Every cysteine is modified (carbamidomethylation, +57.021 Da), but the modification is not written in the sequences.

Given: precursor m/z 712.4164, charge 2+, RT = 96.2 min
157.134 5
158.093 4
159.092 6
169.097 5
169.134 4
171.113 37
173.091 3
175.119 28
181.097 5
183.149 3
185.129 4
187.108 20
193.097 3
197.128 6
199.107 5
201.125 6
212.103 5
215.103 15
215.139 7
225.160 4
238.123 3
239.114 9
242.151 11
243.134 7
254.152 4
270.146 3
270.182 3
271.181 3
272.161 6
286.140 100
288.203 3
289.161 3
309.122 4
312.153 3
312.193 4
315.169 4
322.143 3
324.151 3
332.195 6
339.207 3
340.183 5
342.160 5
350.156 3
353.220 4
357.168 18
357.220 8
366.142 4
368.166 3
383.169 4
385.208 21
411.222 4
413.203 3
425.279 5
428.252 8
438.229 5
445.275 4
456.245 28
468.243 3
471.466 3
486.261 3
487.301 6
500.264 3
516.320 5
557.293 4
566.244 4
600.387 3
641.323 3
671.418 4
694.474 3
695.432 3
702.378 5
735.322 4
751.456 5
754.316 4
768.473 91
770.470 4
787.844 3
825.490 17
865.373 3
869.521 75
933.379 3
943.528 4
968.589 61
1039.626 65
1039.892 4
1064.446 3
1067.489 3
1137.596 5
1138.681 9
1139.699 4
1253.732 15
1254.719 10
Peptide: AVDVAVTPALAQLR (prob. 0.99)
PTMs: none
Chemical formula: C63H110N18O19
Monoisotopic mass: 1422.8195 Da
Mass error: -0.9 ppm
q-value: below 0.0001
Source protein: D-Alanyl-D-alanine carboxypeptidase, S13 family (dacB, Q1LR32)
Species: Cupriavidus metallidurans
Neutral mass: 1422.818 Da
Order not shown by the fragments: A1-V2, A11-Q12
Peak annotations: 157.13 = internal-AL-CO, 158.09 = y1-NH3, 169.10 = internal-PA, 171.11 = b2, 175.12 = y1, 181.10 = internal-TP-H2O, 185.13 = internal-AL, 187.11 = internal-VD-CO, 199.11 = internal-TP, 201.13 = internal-VT, 215.10 = internal-VD, 242.15 = internal-QL, 254.15 = internal-AVT-H2O, 270.15 = internal-TPA, 270.18 = internal-VAV, 272.16 = internal-AVT, 286.14 = b3, 288.20 = y2, 353.22 = internal-PALA, 385.21 = b4, 428.25 = a5, 456.25 = b5, 487.30 = y4, 600.39 = y5, 671.42 = y6, 768.47 = y7, 869.52 = y8, 968.59 = y9, 1039.63 = y10, 1253.73 = y12

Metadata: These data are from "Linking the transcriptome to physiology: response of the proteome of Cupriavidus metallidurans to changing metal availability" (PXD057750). Material from Cupriavidus metallidurans CH34 was analysed. The peptides result from digestion with trypsin. Tandem mass spectra were obtained on Orbitrap Exploris 480 by means of HCD fragmentation.